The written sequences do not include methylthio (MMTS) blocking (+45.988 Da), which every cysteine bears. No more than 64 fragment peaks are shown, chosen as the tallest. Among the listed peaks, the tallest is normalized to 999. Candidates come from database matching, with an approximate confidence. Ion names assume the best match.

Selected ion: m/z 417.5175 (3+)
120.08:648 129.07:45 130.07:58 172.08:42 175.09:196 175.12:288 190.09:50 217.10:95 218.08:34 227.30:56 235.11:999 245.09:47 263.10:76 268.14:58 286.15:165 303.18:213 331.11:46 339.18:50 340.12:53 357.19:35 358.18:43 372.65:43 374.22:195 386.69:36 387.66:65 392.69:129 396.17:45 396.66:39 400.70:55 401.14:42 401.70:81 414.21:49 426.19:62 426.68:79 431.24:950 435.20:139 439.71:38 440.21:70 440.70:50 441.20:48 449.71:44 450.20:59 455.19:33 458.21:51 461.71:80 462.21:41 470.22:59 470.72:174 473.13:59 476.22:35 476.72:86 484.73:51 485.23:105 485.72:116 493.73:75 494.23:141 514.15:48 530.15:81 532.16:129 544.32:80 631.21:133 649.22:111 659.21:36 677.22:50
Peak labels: 175.12 [y1 +R], 303.18 [y2 +Q], 374.22 [y3 +A], 431.24 [y4 +G], 544.32 [y5 +L], 263.10 [b2 +DF], 473.13 [b4 +AD(al)], 286.15 [y2-NH3], 357.19 [y3-NH3], 414.21 [y4-NH3], 450.20 [y8-H2O(2+)], 485.72 [y9-H2O(2+)], 245.09 [b2-H2O], 235.11 [a2], 129.07 [internal GA], 120.08 [imm(F)]
Sequence: DFADSFLGAQR with an aluminium ion in place of three protons (+23.958 Da); the site is not settled [90%]
Neutral mass: 1249.531 Da

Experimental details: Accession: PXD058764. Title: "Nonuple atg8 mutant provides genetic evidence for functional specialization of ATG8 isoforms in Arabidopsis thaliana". Organism(s): Arabidopsis thaliana. Sample conditions: strain: Col-0; material: seedlings, 7-day-old; extract: streptavidin pull-down of biotinylated proteins, on-bead trypsin digest. Proteolysis: trypsin. The measurements used Orbitrap Exploris 480 as the mass spectrometer and HCD for fragmentation.